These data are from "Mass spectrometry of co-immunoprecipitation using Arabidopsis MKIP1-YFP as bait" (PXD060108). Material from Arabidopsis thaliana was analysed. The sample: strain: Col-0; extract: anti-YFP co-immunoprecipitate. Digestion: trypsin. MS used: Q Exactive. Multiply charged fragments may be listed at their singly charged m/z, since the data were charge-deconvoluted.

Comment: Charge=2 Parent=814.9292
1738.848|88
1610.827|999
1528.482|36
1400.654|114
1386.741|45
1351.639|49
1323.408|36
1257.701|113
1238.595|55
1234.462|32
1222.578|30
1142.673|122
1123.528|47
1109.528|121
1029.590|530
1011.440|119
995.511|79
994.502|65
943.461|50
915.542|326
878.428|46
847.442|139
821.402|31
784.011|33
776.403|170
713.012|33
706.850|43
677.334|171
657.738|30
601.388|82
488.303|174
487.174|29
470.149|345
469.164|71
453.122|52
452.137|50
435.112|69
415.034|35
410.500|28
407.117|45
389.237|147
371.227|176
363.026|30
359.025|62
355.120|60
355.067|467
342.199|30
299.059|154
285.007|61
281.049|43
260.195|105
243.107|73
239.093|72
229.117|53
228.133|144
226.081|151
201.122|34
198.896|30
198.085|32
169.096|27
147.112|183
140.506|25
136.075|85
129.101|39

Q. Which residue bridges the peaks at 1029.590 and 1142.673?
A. The distance between the peaks is 113.083, which fits the residue mass of leucine or isoleucine (L/I), 113.084.

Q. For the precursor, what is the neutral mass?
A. Taking the proton mass 1.00728 off the m/z and then multiplying by 2 gives 1627.844 Da.

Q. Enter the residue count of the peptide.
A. Residues: 14.

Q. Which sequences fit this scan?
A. {"QNEDLNSNLLVEIK": "99%"}

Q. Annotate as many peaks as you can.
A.
129.101 y1-H2O+
147.112 y1+
201.122 internal-DL-CO
226.081 b2-NH3+
228.133 internal-LN
229.117 internal-DL
243.107 b2+
260.195 y2+
342.199 internal-LVE
355.120 b3-NH3+
371.227 y3-H2O+
389.237 y3+
469.164 b4-H2O+
470.149 b4-NH3+
487.174 b4+
488.303 y4+
601.388 y5+
915.542 y8+
1011.440 b9-NH3+
1029.590 y9+
1123.528 b10-H2O+
1142.673 y10+
1257.701 y11+
1351.639 b12-H2O+
1386.741 y12+

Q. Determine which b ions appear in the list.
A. b2 and b4.

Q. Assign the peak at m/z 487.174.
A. m/z 487.174 corresponds to b4+, i.e. the first 4 residues (QNED), charge 1+.